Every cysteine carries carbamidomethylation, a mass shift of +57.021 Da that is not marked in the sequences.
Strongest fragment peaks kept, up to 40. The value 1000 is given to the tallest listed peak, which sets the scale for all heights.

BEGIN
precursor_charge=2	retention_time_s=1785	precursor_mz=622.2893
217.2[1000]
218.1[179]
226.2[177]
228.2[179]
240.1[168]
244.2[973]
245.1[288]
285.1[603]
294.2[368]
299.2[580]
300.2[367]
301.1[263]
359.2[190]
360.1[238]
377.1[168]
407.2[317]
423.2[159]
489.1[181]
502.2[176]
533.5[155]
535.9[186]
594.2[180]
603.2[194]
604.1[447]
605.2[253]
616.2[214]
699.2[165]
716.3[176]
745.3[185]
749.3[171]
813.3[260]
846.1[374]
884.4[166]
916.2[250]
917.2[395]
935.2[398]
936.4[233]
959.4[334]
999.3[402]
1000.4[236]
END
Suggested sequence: IMDAGGYEIM(ox)K
Conf.: 0.99
Modifications: oxidation on M10
Molecular formula: C53H86N12O18S2
Backbone bonds with an ion: 6 of 10
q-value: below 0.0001
Species: Bacillus subtilis
Precursor neutral mass: 1242.564 Da
Fragment annotation:
294.2 → y2
407.2 → y3
699.2 → y5
813.3 → y7
884.4 → y8
999.3 → y9
360.1 → b3
217.2 → a2
1000.4 → y9+i

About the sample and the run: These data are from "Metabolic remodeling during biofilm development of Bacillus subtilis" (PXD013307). Organism of origin: Bacillus subtilis subsp. subtilis NCIB 3610 = ATCC 6051 = DSM 10. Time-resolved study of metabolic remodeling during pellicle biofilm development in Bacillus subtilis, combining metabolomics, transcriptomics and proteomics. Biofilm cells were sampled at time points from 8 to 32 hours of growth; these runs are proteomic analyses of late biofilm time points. Experimental condition: strain: NCIB 3610; material: pellicle biofilm cells; time: 28 h. Cleaved with trypsin. Acquired with HCD fragmentation. Fragment tolerance: 0.5 m/z.